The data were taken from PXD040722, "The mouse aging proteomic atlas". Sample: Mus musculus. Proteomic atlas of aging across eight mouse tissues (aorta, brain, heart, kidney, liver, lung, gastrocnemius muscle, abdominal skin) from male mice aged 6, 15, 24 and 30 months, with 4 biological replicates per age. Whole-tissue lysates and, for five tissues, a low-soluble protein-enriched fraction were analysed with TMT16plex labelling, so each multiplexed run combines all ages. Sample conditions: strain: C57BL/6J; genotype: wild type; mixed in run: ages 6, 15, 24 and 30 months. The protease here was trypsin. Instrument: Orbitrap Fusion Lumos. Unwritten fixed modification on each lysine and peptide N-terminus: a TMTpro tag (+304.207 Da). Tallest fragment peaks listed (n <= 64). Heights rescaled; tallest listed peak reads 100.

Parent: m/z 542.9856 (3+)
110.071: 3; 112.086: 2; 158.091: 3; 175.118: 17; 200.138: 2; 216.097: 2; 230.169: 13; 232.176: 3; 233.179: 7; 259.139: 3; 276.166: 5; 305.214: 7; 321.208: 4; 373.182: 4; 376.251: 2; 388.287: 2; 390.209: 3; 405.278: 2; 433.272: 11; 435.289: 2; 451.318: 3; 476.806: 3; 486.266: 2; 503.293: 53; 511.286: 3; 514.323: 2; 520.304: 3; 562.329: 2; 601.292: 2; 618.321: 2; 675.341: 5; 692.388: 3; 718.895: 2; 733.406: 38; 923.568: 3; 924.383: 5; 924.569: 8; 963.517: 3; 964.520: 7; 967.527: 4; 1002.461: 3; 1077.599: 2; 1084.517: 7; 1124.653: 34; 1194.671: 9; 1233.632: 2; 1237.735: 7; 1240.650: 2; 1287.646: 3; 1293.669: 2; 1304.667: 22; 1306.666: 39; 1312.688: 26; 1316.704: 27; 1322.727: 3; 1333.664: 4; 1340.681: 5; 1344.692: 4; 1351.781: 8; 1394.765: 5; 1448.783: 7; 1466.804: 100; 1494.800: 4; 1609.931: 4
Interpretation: QSKGDINTR
Certainty: 99%
Chemical formula: C56[13C]14H121N17[15N]4O22; Monoisotopic mass: 1625.9346 Da; Precursor error: +0.2 ppm; Share of listed intensity explained: 33%; Bond coverage: 8 of 8; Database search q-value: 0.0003; From protein: Insulin-like growth factor 1 receptor (Igf1r, Q60751); Residues: 473-481; Organism: Mus musculus
Annotation:
112.086	Imm-R-NH3
158.091	y1-NH3
175.118	y1
259.139	y2-NH3
276.166	y2
305.214	intact tag
373.182	y3-NH3
390.209	y3
405.278	a1
433.272	b1
476.806	b3^2+
486.266	y4-NH3
503.293	y4
520.304	b2
601.292	y5-NH3
618.321	y5
675.341	y6
692.388	int(SKGD)
1124.653	b5
1194.671	y8
1237.735	b6
1351.781	b7